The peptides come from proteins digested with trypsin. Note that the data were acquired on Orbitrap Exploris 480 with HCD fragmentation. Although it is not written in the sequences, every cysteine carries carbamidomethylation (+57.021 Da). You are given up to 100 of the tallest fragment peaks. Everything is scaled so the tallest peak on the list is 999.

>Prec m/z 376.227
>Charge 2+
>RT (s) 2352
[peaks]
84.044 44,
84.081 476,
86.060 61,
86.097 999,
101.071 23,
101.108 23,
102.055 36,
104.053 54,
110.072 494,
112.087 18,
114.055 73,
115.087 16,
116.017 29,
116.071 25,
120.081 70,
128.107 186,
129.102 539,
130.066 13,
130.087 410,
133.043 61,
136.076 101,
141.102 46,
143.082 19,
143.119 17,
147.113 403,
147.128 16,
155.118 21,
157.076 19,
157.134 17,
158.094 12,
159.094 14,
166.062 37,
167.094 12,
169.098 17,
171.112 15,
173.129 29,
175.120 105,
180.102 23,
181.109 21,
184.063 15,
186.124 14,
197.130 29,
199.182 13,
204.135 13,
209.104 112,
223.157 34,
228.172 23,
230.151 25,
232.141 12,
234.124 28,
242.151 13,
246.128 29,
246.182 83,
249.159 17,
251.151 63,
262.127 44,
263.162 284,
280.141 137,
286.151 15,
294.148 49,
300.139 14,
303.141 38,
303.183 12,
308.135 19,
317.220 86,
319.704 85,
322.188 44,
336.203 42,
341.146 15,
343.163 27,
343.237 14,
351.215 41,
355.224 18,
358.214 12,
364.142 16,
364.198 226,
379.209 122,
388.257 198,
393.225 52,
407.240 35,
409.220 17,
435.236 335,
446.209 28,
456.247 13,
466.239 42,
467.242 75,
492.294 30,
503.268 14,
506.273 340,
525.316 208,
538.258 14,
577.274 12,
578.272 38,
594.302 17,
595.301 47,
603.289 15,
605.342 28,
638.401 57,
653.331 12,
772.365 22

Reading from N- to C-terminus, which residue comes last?
K (lysine).

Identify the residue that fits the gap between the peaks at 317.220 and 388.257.
The two peaks differ by 71.037; this matches alanine (A), residue mass 71.037.

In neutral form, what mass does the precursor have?
By the relation M = (m/z − 1.00728) × 2, M is 750.439 Da.

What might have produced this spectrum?
[Acetyl]-ALHAAVK
ID confidence: 0.99
Alternatives: none found

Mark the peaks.
84.081: imm(K-NH3) | 86.060: a1 | 86.097: imm(L/I) | 101.108: imm(K) | 110.072: imm(H) | 114.055: b1 | 115.087: int AA-CO | 129.102: y1-H2O | 130.087: y1-NH3 | 143.082: int AA | 143.119: int AV-CO | 147.113: y1 | 171.112: int AV | 181.109: int HA-CO | 209.104: int HA | 223.157: int LH-CO | 228.172: y2-H2O | 242.151: int AAV | 246.182: y2 | 251.151: int LH | 263.162: y5^2 | 280.141: int HAA | 317.220: y3 | 319.704: y6^2 | 322.188: int LHA | 336.203: a3 | 364.198: b3 | 379.209: int HAAV | 388.257: y4 | 393.225: int LHAA | 407.240: a4 | 435.236: b4 | 506.273: b5 | 525.316: y5 | 605.342: b6 | 638.401: y6